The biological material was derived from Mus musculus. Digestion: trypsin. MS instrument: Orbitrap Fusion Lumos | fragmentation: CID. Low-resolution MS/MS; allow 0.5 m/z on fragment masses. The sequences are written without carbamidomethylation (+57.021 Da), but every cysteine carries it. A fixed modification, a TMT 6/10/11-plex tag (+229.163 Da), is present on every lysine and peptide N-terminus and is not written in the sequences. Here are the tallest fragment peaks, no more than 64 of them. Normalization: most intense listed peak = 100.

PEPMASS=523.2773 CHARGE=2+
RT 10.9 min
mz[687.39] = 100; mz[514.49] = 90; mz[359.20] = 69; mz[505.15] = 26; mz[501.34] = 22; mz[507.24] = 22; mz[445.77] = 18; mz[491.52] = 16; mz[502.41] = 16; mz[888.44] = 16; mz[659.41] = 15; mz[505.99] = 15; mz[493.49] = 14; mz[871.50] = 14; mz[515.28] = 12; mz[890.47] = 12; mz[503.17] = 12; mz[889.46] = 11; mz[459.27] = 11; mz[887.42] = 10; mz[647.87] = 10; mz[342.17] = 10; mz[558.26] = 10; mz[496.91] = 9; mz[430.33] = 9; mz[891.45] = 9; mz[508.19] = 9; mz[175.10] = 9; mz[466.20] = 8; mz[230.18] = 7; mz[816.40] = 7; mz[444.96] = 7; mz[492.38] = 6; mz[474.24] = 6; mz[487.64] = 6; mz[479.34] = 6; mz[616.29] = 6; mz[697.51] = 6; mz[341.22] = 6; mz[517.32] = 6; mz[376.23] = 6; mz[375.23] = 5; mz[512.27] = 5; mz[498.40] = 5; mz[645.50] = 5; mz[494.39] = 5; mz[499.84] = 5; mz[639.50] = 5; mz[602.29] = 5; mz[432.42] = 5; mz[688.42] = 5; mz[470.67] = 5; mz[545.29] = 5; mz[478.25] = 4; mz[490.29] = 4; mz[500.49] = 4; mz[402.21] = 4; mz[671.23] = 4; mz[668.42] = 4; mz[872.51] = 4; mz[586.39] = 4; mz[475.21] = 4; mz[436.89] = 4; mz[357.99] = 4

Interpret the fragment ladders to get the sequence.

In neutral form, the 2+ precursor at m/z 523.2773 has a mass of 1044.540 Da.

The y series is read from the C-terminus and starts from water plus a proton (19.018):
y1 175.10: +156.08 = R
y3 359.20: +184.10 = a gap that fits A + L/I, or P + S (order open)
y? 545.29: +186.09 = a gap that fits W, or A + D, or E + G, or S + V (order open)
y? 616.29: +71.00 = A
y? 687.39: +71.10 = A
Gap from the last y ion to MH+: 358.16 = E with the terminal +229.16

b series, reading in from the N-terminus, initial value a proton (1.007):
b2 430.33: +429.32 = a gap that fits A + E, or L/I + S, or T + V, after taking off the terminal +229.16 (order open)
b3 501.34: +71.01 = A
b4 558.26: +56.92 = G
b? 871.50: +313.24 = a gap, left open
Remainder from the last b ion to MH+ minus water: 156.04 = R

From b 558.26, y 359.20 and the neutral mass: 129.09 = E

Sequence with mass gaps: EAAGE[184.10 Da]R.

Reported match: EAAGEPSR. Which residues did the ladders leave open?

PS weighs 184.085, for the gap of 184.10.
Its calculated mass is 1044.540 Da, and the precursor gives 1044.540.

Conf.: 98%
Interpreted peaks: 175.10 -> y1, 359.20 -> y3, 545.29 -> y5, 616.29 -> y6, 687.39 -> y7, 430.33 -> b2, 501.34 -> b3, 558.26 -> b4, 871.50 -> b7, 341.22 -> y3-H2O, 342.17 -> y3-NH3, 402.21 -> a2, 659.41 -> a5, 514.49 -> p-H2O(2+), 688.42 -> y7 M+1, 872.51 -> b7 M+1